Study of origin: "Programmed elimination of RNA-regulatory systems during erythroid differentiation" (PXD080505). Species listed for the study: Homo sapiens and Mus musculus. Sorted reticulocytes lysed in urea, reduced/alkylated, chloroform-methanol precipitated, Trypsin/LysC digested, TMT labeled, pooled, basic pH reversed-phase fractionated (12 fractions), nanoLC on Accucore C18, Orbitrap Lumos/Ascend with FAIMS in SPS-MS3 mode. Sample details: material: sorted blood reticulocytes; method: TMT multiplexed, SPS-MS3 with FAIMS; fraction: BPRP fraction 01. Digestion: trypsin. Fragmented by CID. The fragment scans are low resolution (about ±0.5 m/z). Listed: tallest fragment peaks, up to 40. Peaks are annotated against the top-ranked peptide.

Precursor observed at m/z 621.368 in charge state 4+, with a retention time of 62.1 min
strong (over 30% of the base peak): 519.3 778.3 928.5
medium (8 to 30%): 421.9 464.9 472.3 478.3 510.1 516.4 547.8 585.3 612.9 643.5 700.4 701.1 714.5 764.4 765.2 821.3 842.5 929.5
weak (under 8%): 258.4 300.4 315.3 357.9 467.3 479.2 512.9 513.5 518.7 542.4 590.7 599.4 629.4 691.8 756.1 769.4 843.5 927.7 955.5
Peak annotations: 778.3 b9^2, 928.5 y7, 700.4 y9^2, 764.4 y10^2, 464.9 y7^2, 842.5 b5, 478.3 b6^2, 516.4 y3, 643.5 y8^2, 585.3 b3, 929.5 y7+i, 510.1 y10^3, 421.9 b5^2, 821.3 y11^2, 714.5 b4, 472.3 b2, 547.8 y11^3, 599.4 b8^2, 843.5 b5+i, 629.4 y4, 955.5 b6, 315.3 y4^2
Leading candidate: [TMT6plex]-ELIEQLQNK[TMT6plex]PSDLGT[Dehydrated]K[TMT6plex]
Posterior probability: 85%
Alternatives: n/a
Elemental formula: C102[13C]12H191N24[15N]3O33; Theoretical neutral mass: 2481.4411 Da; Bonds covered: 10 of 15; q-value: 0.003; Protein match: Stress-induced-phosphoprotein 1 (Stip1, Q60864); Observed mass: 2481.443 Da; Order not fixed by the main ion series: E1-L2, P10-D12, G14-K16